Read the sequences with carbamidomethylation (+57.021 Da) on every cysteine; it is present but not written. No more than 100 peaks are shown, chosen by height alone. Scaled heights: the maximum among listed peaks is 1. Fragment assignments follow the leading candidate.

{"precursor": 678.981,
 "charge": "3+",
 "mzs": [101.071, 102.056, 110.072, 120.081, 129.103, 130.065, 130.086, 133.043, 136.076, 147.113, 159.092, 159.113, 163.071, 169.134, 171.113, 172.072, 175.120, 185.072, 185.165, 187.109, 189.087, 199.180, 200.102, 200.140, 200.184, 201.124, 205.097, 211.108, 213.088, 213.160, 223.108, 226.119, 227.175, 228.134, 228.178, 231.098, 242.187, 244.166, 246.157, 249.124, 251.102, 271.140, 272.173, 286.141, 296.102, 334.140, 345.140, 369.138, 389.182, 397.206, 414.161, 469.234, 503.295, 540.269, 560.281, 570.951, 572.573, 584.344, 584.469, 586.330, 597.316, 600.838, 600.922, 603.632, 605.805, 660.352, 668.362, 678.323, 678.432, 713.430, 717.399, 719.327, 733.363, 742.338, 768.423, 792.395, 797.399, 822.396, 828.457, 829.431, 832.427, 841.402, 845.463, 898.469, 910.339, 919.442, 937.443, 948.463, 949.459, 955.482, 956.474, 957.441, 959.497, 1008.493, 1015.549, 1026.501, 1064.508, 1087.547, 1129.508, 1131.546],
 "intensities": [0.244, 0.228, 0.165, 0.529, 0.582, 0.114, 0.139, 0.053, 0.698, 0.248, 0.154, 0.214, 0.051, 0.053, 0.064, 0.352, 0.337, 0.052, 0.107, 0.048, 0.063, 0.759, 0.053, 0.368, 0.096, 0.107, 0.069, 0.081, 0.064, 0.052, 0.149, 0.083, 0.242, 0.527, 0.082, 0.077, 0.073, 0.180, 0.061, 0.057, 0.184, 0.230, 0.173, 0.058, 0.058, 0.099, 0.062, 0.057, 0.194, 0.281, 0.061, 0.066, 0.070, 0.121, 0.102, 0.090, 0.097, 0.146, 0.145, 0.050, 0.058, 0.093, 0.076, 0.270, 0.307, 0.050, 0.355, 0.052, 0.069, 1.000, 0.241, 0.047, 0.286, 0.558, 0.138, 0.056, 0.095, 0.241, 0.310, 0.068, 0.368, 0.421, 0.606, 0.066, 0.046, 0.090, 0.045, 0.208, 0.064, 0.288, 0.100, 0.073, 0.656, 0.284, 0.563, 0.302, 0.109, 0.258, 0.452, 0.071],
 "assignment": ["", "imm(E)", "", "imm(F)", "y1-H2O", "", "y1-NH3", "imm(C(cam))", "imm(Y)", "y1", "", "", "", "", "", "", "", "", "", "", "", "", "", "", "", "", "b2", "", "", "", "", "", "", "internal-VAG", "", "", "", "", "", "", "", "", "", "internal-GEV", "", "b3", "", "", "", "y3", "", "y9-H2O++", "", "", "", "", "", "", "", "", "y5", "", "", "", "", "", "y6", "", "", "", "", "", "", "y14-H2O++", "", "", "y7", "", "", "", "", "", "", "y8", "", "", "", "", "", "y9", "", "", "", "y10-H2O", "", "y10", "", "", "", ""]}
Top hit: FGEVTECSVAGTEATVSYK (prob. 99%)
Modified residues: only the fixed ones | Theoretical neutral mass: 2033.9252 Da | Intensity explained: 29% | Organism: Trypanosoma brucei | Measured neutral mass: 2033.921 Da | Residues whose order the peaks leave open: F1-G2, V4-V9, T15-V16, S17-Y18

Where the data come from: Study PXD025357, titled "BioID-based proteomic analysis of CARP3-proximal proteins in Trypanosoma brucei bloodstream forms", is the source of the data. Sample organism: Trypanosoma brucei. Recorded for this sample: material: cells; time: bloodstream form. Digestion protease: trypsin. These spectra were measured on Q Exactive. These are deconvoluted peaks, so an ion of higher charge, the precursor included, can appear at its 1+ m/z.